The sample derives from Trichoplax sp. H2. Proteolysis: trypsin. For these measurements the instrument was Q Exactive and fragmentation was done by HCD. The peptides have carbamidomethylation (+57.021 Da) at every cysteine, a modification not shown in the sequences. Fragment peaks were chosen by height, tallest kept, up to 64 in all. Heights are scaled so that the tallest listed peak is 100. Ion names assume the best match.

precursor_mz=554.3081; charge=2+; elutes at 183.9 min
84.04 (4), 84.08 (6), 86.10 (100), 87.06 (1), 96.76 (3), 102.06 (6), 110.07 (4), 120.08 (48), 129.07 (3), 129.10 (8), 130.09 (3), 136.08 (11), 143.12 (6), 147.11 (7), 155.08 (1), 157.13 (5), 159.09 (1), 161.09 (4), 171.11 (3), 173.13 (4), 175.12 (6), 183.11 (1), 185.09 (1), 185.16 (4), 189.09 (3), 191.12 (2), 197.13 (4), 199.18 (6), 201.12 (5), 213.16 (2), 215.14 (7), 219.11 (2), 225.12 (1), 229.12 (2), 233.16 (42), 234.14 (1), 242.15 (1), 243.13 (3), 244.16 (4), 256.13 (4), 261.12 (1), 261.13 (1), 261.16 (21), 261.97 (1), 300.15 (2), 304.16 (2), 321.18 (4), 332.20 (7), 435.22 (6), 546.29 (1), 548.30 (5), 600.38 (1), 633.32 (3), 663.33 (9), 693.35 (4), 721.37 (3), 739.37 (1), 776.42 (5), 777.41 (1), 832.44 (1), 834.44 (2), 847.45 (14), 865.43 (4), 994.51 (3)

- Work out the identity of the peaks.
  - y1 +K, 147.11
- y2 +S, 234.14
- y3 +S, 321.18
- y4 +N, 435.22
- y5 +I, 548.30
- y6 +D, 663.33
- y7 +I, 776.42
- y8 +A, 847.45
- y9 +F, 994.51
- b2 +IF, 261.16
- b3 +A, 332.20
- y1-H2O, 129.10
- y1-NH3, 130.09
- a2, 233.16
- internal-FA-CO, 191.12
- internal-ID-CO, 201.12
- internal-FA, 219.11
- internal-ID, 229.12
- internal-AID, 300.15
- Imm-K-NH3, 84.08
- Imm-L/I, 86.10
- Imm-N, 87.06
- Imm-F, 120.08

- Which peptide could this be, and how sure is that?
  {"IFAIDINSSK": "99%"}

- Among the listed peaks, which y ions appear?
  y1, y2, y3, y4, y5, y6, y7, y8 and y9.

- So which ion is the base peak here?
  m/z 86.10 represents Imm-L/I, namely the immonium ion of leucine or isoleucine.